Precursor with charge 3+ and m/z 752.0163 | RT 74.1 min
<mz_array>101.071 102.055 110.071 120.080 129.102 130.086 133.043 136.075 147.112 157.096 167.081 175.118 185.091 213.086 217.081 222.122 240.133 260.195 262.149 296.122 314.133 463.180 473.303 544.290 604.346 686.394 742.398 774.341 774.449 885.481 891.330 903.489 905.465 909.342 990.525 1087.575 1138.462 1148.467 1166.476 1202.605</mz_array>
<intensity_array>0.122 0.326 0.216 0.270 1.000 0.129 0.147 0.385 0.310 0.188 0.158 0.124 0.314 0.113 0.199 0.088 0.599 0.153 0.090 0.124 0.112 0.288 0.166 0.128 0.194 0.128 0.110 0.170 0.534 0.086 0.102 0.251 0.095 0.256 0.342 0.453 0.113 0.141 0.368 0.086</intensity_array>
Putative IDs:
1. EKPSYDTETDPSEGLMNVLK selected as M+1: 90%
Mods: none
Chemical formula: C96H153N23O37S
Calculated mass: 2252.0518 Da
Source protein: Calcyclin-binding protein (CACYBP, Q9HB71)
Protein positions: 177-196
Neutral mass: 2253.027 Da (M+1 peak)
Stretches of unproven order: E1-T9, G14-L15, N17-V18
Marked peaks: 102.055 a1, 129.102 y1-H2O, 130.086 y1-NH3, 136.075 Y immonium, 147.112 y1, 157.096 int(PS-CO), 167.081 int(PS-H2O), 185.091 int(PS), 213.086 int(DP), 217.081 int(DT), 240.133 b2-H2O, 260.195 y2, 296.122 int(TDP-H2O), 314.133 int(TDP), 463.180 int(PSYD), 473.303 y4, 544.290 y10²⁺, 604.346 y5, 774.449 y7, 885.481 y8-H2O, 903.489 y8, 990.525 y9, 1087.575 y10, 1148.467 b10-H2O, 1166.476 b10, 1202.605 y11

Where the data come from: Organism(s): Homo sapiens. Conditions of this sample: strain: HEK293T; material: cells, streptavidin pull-down of biotinylated proteins; treatment: biotin; dose: 500 µM biotin; time: 3 h biotin labelling; medium: DMEM with 10% fetal bovine serum. Protein cleavage by trypsin. Instrument = LTQ Orbitrap Velos; fragmentation = HCD.